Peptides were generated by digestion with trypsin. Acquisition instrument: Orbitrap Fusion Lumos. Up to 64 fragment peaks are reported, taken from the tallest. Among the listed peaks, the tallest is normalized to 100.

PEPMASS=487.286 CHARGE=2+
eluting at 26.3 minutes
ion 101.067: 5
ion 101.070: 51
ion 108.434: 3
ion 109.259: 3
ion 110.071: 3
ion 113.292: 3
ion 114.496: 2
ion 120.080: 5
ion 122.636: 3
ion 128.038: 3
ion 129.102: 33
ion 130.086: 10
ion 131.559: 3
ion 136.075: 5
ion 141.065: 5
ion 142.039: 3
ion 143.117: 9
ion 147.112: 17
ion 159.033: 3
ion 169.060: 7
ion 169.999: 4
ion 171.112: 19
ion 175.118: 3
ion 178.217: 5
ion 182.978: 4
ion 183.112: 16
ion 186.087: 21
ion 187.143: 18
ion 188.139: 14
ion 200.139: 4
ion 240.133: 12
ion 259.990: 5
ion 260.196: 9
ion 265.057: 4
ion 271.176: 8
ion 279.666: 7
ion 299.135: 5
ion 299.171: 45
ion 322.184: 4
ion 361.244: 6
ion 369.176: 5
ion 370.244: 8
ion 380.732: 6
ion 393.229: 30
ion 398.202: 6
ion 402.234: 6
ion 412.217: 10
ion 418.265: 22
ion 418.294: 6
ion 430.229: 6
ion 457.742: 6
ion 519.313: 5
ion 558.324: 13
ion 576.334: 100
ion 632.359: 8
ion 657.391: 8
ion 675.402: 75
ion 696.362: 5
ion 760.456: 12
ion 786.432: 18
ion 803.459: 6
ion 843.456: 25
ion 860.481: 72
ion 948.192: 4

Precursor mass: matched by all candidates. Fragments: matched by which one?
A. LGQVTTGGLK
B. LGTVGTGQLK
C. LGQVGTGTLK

LGQVGTGTLK, labeled C.

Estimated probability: 0.99
Peak annotations:
y1 147.11
y2 260.20
y3 361.24
y4 418.27
y5 519.31
y6 576.33
y7 675.40
y8 803.46
y8^2+ 402.23
y9 860.48
b2 171.11
b3 299.17
y1-18 129.10
y1-17 130.09
y6-18 558.32
y6-18^2+ 279.67
y7-18 657.39
y8-17 786.43
y8-18^2+ 393.23
y9-17 843.46
b8-18 696.36
a2 143.12
a3 271.18
int(GQ) 186.09
Imm-Q 101.07